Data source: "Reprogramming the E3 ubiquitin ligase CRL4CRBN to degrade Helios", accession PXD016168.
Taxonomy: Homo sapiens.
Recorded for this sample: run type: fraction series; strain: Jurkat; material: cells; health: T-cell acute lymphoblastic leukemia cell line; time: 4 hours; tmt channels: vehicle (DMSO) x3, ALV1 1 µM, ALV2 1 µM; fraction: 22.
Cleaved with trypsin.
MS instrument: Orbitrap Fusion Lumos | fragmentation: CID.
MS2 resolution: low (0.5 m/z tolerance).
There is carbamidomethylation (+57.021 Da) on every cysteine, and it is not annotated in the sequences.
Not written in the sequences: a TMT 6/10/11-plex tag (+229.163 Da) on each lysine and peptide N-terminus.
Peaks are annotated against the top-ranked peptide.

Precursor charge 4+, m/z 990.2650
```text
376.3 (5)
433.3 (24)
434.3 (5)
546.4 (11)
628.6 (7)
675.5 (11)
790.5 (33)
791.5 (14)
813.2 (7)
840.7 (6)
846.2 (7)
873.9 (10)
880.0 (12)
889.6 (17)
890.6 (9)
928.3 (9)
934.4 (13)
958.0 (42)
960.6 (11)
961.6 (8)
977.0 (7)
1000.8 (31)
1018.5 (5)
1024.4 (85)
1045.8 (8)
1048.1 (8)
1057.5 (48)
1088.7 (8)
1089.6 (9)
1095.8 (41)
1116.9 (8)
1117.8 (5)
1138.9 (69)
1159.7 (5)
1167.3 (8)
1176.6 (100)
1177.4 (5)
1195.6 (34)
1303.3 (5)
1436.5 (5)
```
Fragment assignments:
- 376.3: y1
- 433.3: y2
- 546.4: y3
- 675.5: y4
- 790.5: y5
- 889.6: y6
- 960.6: y7
- 1088.7: y9
- 1159.7: y10
- 1116.9: y19 2+
- 846.2: b20 3+
- 434.3: y2 iso1
- 791.5: y5 iso1
- 890.6: y6 iso1
- 961.6: y7 iso1
What it could be:
- WSGPLS[+27.9949]LQEVDEQPQHPLHVTYAGAAVDELGK 15%
- WS[+27.9949]GPLSLQEVDEQPQHPLHVTYAGAAVDELGK 15%
- WSGPLSLQEVDEQPQHPLHVT[+27.9949]YAGAAVDELGK 5%